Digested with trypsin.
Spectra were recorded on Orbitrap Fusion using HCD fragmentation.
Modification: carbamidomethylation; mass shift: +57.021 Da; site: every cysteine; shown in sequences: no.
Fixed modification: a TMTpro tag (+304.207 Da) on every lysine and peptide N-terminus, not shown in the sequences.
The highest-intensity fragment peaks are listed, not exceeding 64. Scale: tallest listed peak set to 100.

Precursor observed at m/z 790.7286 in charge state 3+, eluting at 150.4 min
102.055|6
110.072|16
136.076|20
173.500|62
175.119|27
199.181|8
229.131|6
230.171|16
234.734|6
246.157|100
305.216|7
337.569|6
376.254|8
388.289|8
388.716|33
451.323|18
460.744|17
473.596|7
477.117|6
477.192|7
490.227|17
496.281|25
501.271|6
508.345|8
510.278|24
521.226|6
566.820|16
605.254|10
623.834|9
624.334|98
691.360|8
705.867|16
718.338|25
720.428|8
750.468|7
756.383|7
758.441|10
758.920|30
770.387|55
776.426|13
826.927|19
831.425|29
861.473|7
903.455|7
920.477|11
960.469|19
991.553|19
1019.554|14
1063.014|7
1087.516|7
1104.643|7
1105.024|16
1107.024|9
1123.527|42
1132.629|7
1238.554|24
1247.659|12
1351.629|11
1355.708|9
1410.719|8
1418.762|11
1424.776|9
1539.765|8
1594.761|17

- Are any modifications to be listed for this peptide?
  Yes, this peptide has deamidation on Q15.

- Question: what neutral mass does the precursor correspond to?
  2369.164 Da [(m/z − 1.00728) × 3].

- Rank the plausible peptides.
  {"RAEDGSVIDYELIDQ[Deamidated]DAR": "confident"}

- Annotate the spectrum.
  102.06 (imm E), 136.08 (imm Y), 175.12 (y1), 229.13 (y2-NH3), 246.16 (y2), 305.22 (whole tag), 388.72 (b4++), 460.74 (b6++), 490.23 (y4), 501.27 (b7-H2O++), 510.28 (b7++), 521.23 (internal IDYE), 566.82 (b8++), 605.25 (y5), 624.33 (b9++), 705.87 (b10++), 718.34 (y6), 770.39 (b11++), 776.43 (b4), 826.93 (b12++), 831.43 (y7), 903.46 (b6-NH3), 920.48 (b6), 960.47 (y8), 991.55 (a7), 1019.55 (b7), 1063.01 (b16++), 1104.64 (a8), 1123.53 (y9), 1132.63 (b8), 1238.55 (y10), 1247.66 (b9), 1351.63 (y11), 1410.72 (b10), 1539.77 (b11), 1594.76 (y14)